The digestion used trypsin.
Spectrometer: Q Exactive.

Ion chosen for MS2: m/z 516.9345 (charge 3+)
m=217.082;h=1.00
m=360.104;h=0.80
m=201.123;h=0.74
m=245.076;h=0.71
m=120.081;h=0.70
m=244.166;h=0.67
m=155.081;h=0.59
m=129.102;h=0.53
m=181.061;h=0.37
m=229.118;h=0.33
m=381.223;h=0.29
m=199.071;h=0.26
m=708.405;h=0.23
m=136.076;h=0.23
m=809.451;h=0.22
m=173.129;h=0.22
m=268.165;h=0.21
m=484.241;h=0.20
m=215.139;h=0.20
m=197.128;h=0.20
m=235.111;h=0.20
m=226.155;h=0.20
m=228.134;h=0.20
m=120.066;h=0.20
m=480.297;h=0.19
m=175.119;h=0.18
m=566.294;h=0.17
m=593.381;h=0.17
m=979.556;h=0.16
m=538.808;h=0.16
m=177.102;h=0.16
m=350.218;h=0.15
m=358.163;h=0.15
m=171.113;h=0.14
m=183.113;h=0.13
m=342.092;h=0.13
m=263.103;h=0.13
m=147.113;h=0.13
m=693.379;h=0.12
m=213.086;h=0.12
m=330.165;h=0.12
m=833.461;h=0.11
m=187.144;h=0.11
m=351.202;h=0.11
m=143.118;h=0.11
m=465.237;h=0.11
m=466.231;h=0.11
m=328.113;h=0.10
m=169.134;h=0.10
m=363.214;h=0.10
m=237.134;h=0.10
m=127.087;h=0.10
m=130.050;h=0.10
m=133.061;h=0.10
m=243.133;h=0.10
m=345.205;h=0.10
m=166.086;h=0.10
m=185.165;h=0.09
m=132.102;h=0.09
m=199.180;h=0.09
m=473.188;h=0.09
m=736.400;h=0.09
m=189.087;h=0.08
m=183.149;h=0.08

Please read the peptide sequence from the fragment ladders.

The precursor ion at m/z 516.9345 carries charge 3+, so its neutral mass is 1547.782 Da.

y series, C-terminal residue first, counted from water plus a proton (19.018):
y1 147.113: +128.095 = K
y2 244.166: +97.053 = P
y3 381.223: +137.057 = H
y4 480.297: +99.074 = V
y5 593.381: +113.084 = L/I
y6 708.405: +115.024 = D
y7 809.451: +101.046 = T
y9 979.556: +170.105 = tentatively A + V, or G + L/I, order unknown
The last y ion falls 569.23 short of MH+, which corresponds to a gap, left open

Series: b; read from: N-terminus; start: a proton (1.007):
b2 245.076: +244.069 = tentatively D + E, or M(+15.99) + P, order unknown
b3 360.104: +115.028 = D
b4 473.188: +113.084 = L/I

From b 473.188, y 979.556 and the neutral mass: 97.05 = P

Reading, N- to C-terminus: <gap 244.069>DLP<gap 170.105>TDLVHPK (unresolved stretches are given as masses). L is written for L/I.

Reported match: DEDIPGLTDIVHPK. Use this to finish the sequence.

DE accounts for the 244.069 gap (calc. 244.070).
GL accounts for the 170.105 gap (calc. 170.106).
Its calculated mass is 1547.783 Da, and the precursor gives 1547.782.

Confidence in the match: secure, 99%
Peak identities:
147.113 → y1 +K
244.166 → y2 +P
381.223 → y3 +H
480.297 → y4 +V
593.381 → y5 +I
708.405 → y6 +D
809.451 → y7 +T
979.556 → y9 +GL
538.808 → y10++ +P
245.076 → b2 +DE
360.104 → b3 +D
473.188 → b4 +I
129.102 → y1-H2O
226.155 → y2-H2O
363.214 → y3-H2O
342.092 → b3-H2O
217.082 → a2
268.165 → internal IPG
330.165 → internal LTD
350.218 → internal IVH
358.163 → internal EDI
484.241 → internal PGLTD